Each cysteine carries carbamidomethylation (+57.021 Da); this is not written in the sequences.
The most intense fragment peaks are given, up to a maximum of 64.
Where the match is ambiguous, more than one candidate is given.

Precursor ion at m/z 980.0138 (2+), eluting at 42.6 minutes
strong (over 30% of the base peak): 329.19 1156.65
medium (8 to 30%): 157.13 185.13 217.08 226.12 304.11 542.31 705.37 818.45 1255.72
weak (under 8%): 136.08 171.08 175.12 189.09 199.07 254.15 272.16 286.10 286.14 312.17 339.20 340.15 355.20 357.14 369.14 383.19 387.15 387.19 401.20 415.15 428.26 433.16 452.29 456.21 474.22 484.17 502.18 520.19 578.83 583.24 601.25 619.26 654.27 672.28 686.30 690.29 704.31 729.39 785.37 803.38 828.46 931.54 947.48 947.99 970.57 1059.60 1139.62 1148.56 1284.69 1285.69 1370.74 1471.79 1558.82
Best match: AISESTDVPQILYNVPGR
How sure: high
Modifications: none; Bond coverage: 15 of 17; From protein: 4-hydroxy-tetrahydrodipicolinate synthase (dapA, B6EJT2); Organism: Aliivibrio salmonicida
Identified fragments: Imm-Y at 136.08 | a2 at 157.13 | ST-18 internal at 171.08 | y1 at 175.12 | b2 at 185.13 | ST internal at 189.09 | SE-18 internal at 199.07 | SE internal at 217.08 | PQ internal at 226.12 | b3-18 at 254.15 | b3 at 272.16 | SES-18 internal at 286.10 | SES internal at 304.11 | y3-17 at 312.17 | y3 at 329.19 | PQI internal at 339.20 | b4-18 at 383.19 | b4 at 401.20 | y4 at 428.26 | ESTD internal at 433.16 | PQIL internal at 452.29 | y5 at 542.31 | y10^2 at 578.83 | b7-18 at 686.30 | b7 at 704.31 | y6 at 705.37 | PQILYN internal at 729.39 | b8-18 at 785.37 | b8 at 803.38 | y7 at 818.45 | y8 at 931.54 | y9 at 1059.60 | y10-17 at 1139.62 | y10 at 1156.65 | y11 at 1255.72 | y12 at 1370.74 | y13 at 1471.79 | y14 at 1558.82

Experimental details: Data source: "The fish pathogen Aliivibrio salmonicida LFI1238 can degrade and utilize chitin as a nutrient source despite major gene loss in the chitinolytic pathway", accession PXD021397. The sample was obtained from Aliivibrio salmonicida LFI1238. The sample: strain: LFI1238; medium: minimal medium with 1% beta-chitin as sole carbon source; time: mid-exponential phase. Proteins were proteolysed with trypsin. Spectra from Q Exactive, fragmentation method HCD.